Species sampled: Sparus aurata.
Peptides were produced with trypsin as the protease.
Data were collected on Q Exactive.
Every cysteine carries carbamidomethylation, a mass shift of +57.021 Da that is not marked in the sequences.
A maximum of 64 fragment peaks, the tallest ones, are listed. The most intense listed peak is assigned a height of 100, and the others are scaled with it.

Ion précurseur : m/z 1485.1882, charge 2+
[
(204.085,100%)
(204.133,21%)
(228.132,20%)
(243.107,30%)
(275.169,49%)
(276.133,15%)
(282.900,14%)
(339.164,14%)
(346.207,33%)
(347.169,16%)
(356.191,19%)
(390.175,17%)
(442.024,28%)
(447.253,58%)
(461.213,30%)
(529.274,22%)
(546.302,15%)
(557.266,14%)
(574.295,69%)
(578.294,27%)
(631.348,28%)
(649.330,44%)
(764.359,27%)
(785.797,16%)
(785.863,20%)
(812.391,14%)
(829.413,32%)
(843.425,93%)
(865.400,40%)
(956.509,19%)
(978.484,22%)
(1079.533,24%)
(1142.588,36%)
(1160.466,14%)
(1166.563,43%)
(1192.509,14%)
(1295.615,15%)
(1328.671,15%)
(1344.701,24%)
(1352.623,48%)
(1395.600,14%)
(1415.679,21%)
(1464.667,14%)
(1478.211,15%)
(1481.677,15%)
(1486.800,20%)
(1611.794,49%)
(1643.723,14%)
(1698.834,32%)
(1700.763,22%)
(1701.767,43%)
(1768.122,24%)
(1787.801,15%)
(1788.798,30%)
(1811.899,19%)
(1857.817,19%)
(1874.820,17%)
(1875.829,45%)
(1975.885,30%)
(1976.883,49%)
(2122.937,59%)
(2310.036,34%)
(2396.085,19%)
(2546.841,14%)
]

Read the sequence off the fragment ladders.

The precursor has m/z 1485.1882 and charge 2+, which gives a neutral mass of 2968.362 Da.

From the C-terminus, the y series, with water plus one proton (19.018) as its origin:
y2 204.133: +185.115 = a mass that would fit G + K
y3 275.169: +71.036 = A
y4 346.207: +71.038 = A
y5 447.253: +101.046 = T
y6 578.294: +131.041 = M
y7 649.330: +71.036 = A
y8 764.359: +115.029 = D
y9 865.400: +101.041 = T
y10 978.484: +113.084 = L/I
y11 1079.533: +101.049 = T
y12 1166.563: +87.030 = S
y13 1295.615: +129.052 = E
y14 1352.623: +57.008 = G
y 1700.763: +348.140 = a gap, not read here
y 1787.801: +87.038 = S
y 1874.820: +87.019 = S
y 1975.885: +101.065 = T
y 2122.937: +147.052 = F
y 2396.085: +273.148 = a gap, not read here
Delta mass, final y ion to intact peptide (MH+): 573.28 = a gap, not read here

Starting from a proton (1.007), the b series reads from the N-terminus:
b 347.169: +346.162 = a gap, not read here
b 461.213: +114.044 = N
b 574.295: +113.082 = L/I

From these steps alone: [gap 346.162]NL[gap 273.148]FTSS[gap 348.140]GESTLTDAMTAA[gap 185.115]. L stands for leucine or isoleucine, which have the same mass.

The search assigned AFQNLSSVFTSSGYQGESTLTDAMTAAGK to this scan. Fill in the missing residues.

346.162: AFQ, 346.164 by calculation
273.148: SSV, 273.132 by calculation
348.140: GYQ, 348.143 by calculation
185.115: GK, 185.116 by calculation
Total: 2968.376 Da calculated, 2968.362 Da from the precursor.

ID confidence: 0.99
Explained peaks: 204.13 = y2, 228.13 = int(NL), 243.11 = int(QN), 275.17 = y3, 276.13 = int(FQ), 346.21 = y4, 347.17 = b3, 356.19 = int(QNL), 390.18 = int(FQN), 447.25 = y5, 461.21 = b4, 546.30 = a5, 557.27 = b5-NH3, 574.30 = b5, 578.29 = y6, 649.33 = y7, 764.36 = y8, 829.41 = b8-H2O, 865.40 = y9, 978.48 = y10, 1079.53 = y11, 1166.56 = y12, 1295.62 = y13, 1352.62 = y14, 1643.72 = y16, 1700.76 = y17, 1701.77 = y17+i, 1787.80 = y18, 1788.80 = y18+i, 1857.82 = y19-NH3, 1874.82 = y19, 1975.89 = y20, 1976.88 = y20+i, 2122.94 = y21, 2396.09 = y24